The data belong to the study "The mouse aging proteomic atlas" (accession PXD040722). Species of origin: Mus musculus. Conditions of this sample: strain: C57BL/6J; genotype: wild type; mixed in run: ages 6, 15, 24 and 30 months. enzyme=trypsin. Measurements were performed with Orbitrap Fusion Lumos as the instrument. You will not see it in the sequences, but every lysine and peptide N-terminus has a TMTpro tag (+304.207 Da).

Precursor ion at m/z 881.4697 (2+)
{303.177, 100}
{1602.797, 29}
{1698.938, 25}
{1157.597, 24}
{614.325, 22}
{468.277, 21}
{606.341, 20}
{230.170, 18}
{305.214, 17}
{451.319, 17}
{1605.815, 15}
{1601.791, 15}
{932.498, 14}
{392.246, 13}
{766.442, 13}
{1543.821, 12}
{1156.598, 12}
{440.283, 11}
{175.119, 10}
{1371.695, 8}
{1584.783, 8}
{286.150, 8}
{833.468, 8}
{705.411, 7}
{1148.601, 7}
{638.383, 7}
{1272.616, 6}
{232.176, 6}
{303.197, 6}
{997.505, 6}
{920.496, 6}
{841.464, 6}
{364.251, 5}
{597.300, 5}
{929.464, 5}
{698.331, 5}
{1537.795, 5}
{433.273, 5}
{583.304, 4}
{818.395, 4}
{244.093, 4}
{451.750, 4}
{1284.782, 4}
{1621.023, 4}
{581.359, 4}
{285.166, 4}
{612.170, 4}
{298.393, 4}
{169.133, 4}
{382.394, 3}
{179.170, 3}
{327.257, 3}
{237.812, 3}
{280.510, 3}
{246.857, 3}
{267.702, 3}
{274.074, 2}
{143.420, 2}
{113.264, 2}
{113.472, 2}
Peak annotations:
303.177	y(2)
614.325	y(5)
606.341	b(3)
305.214	cleaved tag
392.246	b(1)
1156.598	y(10)
175.119	y(1)
286.150	y(2)-NH3
833.468	b(5)
705.411	b(4)
1148.601	b(8)
920.496	b(6)
364.251	a(1)
597.300	y(5)-NH3
929.464	y(8)
285.166	y(2)-H2O
Best match: SVDVQSVEPVDQR
Match confidence: 99%
Modified residues: only the fixed ones | Calculated mass: 1760.9229 Da | Precursor mass error: +1.1 ppm | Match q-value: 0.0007 | Protein: Major vault protein (Mvp, Q9EQK5) | Residues: 637-649 | Taxon: Mus musculus | Neutral mass: 1760.925 Da | Termini: one end was not made by the enzyme